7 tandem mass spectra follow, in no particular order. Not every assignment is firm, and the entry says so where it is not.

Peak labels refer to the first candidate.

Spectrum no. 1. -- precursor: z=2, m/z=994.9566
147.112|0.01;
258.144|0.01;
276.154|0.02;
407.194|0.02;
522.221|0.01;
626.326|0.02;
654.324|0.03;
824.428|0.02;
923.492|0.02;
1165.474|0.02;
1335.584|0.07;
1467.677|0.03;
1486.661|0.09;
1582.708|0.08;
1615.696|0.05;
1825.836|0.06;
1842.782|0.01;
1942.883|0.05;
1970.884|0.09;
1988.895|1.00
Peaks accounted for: 147.112 [y1 +K] | 276.154 [y2 +E] | 407.194 [y3 +M] | 522.221 [y4 +D] | 1486.661 [y12] | 1615.696 [y13 +E] | 1825.836 [y15 +PI] | 923.492 [b8] | 1467.677 [b12] | 1582.708 [b13 +D] | 1842.782 [b15 +ME] | 258.144 [y2-H2O] | 1988.895 [prec]
Best candidate: YPIEHGIIT(fo)NWDDMEK 85%
Order not shown by the fragments: P2-I3, H5-I8, T9-D12

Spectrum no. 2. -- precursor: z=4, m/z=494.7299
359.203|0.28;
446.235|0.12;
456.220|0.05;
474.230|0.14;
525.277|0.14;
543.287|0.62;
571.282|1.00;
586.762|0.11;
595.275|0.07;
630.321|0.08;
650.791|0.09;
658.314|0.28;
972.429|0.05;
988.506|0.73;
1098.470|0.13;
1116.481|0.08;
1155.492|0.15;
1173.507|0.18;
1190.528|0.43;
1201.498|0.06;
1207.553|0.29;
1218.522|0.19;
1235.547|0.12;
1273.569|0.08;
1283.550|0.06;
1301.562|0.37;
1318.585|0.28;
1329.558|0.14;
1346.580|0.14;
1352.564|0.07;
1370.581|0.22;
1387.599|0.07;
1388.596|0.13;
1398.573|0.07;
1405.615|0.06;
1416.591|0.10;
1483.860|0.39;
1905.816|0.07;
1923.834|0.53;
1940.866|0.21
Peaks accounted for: 359.203 [y3 +PSR] | 474.230 [y4 +S(fo)] | 571.282 [y5 +P] | 658.314 [y6 +S] | 1190.528 [b13] | 1318.585 [b14 +Q] | 1405.615 [b15 +S] | 456.220 [y4-H2O] | 972.429 [b10-NH3] | 1116.481 [b12-NH3] | 1173.507 [b13-NH3] | 586.762 [b13-H2O²⁺] | 1301.562 [b14-NH3] | 650.791 [b14-H2O²⁺] | 1387.599 [b15-H2O] | 1388.596 [b15-NH3]
Best candidate: QSLGHGQHGSGSGQSPS(fo)PSR 30% or QSLGHGQHGSGSGQS(fo)PSPSR 10%
Too few site-determining ions to place the modification firmly.

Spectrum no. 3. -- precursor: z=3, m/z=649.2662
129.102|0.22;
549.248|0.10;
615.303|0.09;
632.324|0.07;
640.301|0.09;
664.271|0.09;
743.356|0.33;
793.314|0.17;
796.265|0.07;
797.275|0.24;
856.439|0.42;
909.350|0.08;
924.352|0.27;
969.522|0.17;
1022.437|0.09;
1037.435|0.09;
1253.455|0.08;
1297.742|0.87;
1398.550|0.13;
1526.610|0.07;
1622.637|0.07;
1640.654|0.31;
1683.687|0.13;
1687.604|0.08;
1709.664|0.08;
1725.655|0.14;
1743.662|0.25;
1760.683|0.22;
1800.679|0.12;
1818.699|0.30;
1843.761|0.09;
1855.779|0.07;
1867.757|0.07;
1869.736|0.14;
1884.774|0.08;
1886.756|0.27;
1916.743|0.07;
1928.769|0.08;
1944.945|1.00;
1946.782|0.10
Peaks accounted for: 549.248 [y4] | 664.271 [y5 +D] | 793.314 [y6 +E] | 924.352 [y7 +M] | 1037.435 [y8 +I] | 796.265 [b6] | 909.350 [b7 +I] | 1022.437 [b8 +I] | 129.102 [y1-H2O] | 1800.679 [y14-NH3] | 1622.637 [b13-NH3]
Best candidate: KLEEDQIIMEDQNC(cam)K plus an iron(III) ion in place of three protons (+52.911 Da), site not determined 40%

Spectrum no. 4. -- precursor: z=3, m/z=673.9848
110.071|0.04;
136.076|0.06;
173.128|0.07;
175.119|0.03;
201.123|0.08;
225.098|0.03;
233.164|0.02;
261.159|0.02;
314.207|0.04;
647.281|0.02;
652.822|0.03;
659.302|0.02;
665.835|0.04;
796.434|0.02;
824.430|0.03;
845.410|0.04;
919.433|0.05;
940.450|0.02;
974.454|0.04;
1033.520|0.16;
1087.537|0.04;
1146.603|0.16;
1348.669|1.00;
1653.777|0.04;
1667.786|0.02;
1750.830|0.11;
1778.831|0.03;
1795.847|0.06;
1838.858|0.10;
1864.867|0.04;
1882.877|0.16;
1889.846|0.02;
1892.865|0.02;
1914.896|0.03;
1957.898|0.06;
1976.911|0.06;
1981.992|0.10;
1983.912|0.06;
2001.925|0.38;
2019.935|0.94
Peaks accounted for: none made
Best candidate: no peptide assigned

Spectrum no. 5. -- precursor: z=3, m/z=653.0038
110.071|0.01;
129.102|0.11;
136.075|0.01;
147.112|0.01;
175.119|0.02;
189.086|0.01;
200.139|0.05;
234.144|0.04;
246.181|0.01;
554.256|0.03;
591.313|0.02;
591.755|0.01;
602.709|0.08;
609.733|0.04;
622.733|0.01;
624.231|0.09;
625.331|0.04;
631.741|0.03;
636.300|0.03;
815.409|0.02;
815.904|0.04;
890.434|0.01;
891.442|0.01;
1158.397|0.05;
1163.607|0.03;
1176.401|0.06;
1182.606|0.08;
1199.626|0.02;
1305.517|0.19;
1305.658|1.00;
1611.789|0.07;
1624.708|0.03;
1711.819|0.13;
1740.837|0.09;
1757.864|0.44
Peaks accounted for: 147.112 [y1 +K] | 246.181 [y2 +V] | 815.409 [y14²⁺] | 1757.864 [y15 +Q] | 200.139 [b2 +AK] | 1711.819 [b15] | 129.102 [y1-H2O] | 1611.789 [y14-H2O] | 1740.837 [y15-NH3]
Best candidate: AKQT(fo)LENERGELANEVK 35%

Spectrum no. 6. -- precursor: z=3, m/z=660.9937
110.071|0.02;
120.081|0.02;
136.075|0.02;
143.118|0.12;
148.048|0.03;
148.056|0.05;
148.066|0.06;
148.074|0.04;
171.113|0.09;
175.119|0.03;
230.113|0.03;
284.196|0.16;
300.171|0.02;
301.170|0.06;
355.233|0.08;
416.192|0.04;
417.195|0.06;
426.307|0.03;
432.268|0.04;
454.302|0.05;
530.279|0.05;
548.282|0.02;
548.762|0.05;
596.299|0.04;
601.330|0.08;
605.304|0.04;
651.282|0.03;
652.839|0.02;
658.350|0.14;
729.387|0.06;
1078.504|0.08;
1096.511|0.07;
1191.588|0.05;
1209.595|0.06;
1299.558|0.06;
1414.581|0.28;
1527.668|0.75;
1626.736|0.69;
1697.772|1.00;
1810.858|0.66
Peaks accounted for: 175.119 [y1 +R] | 601.330 [y5] | 301.170 [y5²⁺] | 658.350 [y6 +G] | 729.387 [y7 +A] | 1299.558 [y12] | 1414.581 [y13 +D] | 1527.668 [y14 +L] | 1626.736 [y15 +V] | 1697.772 [y16 +A] | 1810.858 [y17 +L] | 171.113 [b2 +GI] | 284.196 [b3 +L] | 355.233 [b4 +A] | 454.302 [b5 +V] | 143.118 [a2] | 426.307 [a5] | 230.113 [int(TAG)]
Best candidate: GILAVLDEAC(cam)STAGPITDR plus a sodium ion in place of a proton (+21.982 Da), site not determined 90%

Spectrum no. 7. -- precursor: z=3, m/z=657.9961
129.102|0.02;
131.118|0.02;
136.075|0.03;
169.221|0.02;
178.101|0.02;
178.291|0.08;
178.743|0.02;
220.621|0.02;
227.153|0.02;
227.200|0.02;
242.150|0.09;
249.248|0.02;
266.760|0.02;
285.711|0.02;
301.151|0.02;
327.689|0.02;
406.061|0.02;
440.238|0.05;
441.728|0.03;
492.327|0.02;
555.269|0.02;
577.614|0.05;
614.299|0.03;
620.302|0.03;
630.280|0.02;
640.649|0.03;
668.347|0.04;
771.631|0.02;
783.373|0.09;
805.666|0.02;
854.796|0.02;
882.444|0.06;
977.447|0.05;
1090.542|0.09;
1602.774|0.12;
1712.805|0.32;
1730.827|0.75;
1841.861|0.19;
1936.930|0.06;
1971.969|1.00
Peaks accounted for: 440.238 [y3 +HQR] | 220.621 [y3²⁺] | 555.269 [y4 +D] | 668.347 [y5 +L] | 783.373 [y6 +D] | 882.444 [y7 +V] | 441.728 [y7²⁺] | 1602.774 [y13] | 1730.827 [y14 +Q] | 577.614 [y14³⁺] | 620.302 [y15³⁺ +Q] | 242.150 [b2 +LQ] | 977.447 [b8] | 1090.542 [b9 +L] | 1712.805 [y14-H2O] | 1841.861 [y15-NH3] | 1971.969 [prec]
Best candidate: LQQELDDLLVDLDHQR with a sodium ion in place of a proton (+21.982 Da); the site is not settled 90%

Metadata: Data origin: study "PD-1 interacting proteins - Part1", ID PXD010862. The sample was sourced from Mus musculus. For digestion, trypsin was used. Acquisition instrument: Orbitrap Fusion Lumos. Processing: isotope clusters collapsed and converted to charge 1; other peaks left as measured.